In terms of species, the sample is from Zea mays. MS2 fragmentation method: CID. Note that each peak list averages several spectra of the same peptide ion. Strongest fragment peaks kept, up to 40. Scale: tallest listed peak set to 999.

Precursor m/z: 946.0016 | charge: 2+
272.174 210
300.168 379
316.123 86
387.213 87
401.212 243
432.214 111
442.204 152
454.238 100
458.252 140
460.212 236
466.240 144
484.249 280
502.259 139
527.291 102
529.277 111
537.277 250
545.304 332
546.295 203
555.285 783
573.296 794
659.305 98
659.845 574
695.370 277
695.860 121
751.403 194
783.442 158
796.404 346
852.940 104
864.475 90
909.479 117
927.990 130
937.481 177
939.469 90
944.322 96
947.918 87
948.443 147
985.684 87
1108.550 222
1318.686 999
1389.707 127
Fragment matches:
mz,ion
751.40,y7
864.48,y8
1108.55,y10
1318.69,y12
659.85,y12^2
1389.71,y13
695.37,y13^2
796.40,y15^2
852.94,y16^2
300.17,b2
401.21,b3
502.26,b4
573.30,b5
783.44,b7
484.25,b4-H2O
555.29,b5-H2O
272.17,a2
545.30,a5
937.48,precursor-NH3^2
387.21,int. ITTA
695.86,y13^2+i
Top hit: WITTAPIEDISFVAATR - 99%
Mods: none | Elemental formula: C87H135N21O26 | Calculated mass: 1889.9887 Da | Share of listed intensity explained: 73% | Residues the ladder does not order: P6-I7, E8-D9, S11-R17